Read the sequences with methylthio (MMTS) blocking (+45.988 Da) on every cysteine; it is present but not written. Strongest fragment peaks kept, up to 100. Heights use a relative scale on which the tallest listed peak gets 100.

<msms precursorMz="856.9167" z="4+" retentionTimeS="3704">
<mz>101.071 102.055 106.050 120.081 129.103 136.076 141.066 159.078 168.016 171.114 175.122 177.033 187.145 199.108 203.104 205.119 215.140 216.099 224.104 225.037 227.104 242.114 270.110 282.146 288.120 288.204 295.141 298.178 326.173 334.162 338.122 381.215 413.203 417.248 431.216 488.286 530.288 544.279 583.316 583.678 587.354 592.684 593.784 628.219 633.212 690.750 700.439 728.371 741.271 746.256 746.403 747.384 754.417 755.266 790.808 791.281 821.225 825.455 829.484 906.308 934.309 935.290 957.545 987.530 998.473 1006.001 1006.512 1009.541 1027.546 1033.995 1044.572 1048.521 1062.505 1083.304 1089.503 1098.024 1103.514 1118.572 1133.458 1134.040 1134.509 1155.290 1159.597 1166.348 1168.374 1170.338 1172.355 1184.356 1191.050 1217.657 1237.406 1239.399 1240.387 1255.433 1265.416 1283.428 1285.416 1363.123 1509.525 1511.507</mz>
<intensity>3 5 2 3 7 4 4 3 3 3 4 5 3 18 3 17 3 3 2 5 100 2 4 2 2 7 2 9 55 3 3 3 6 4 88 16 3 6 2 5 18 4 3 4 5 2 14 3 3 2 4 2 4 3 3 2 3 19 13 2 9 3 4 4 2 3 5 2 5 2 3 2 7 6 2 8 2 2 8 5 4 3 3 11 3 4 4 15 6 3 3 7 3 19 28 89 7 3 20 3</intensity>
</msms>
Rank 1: GTEYFEDLLLHHHTSTNAGAADSQELVAEIR - 0.99
Theoretical neutral mass: 3423.6331 Da | Intensity explained: 17% | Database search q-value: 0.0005 | Protein: Acetolactate synthase small subunit, mitochondrial (ILV6, P25605) | Taxon: Saccharomyces cerevisiae | Order not shown by the fragments: G1-T2, Y4-N17
Ions assigned: imm. Q = 101.07; imm. E = 102.06; imm. F = 120.08; imm. Y = 136.08; b2-H2O = 141.07; b2 = 159.08; y1 = 175.12; b3-H2O = 270.11; b3 = 288.12; y2 = 288.20; y3 = 417.25; y4 = 488.29; y5 = 587.35; y6 = 700.44; y7 = 829.48; y8 = 957.55; b17²⁺ = 998.47; y9-NH3 = 1027.55; b18²⁺ = 1034.00; y9 = 1044.57; b19²⁺ = 1062.51; b20-NH3²⁺ = 1089.50; b20²⁺ = 1098.02; y10 = 1159.60; b22²⁺ = 1191.05; b25²⁺ = 1363.12

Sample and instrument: Source organism: Saccharomyces cerevisiae. Sample conditions: material: mitochondria; method: Orbitrap Exploris 480, DDA positive mode. The protease here was trypsin.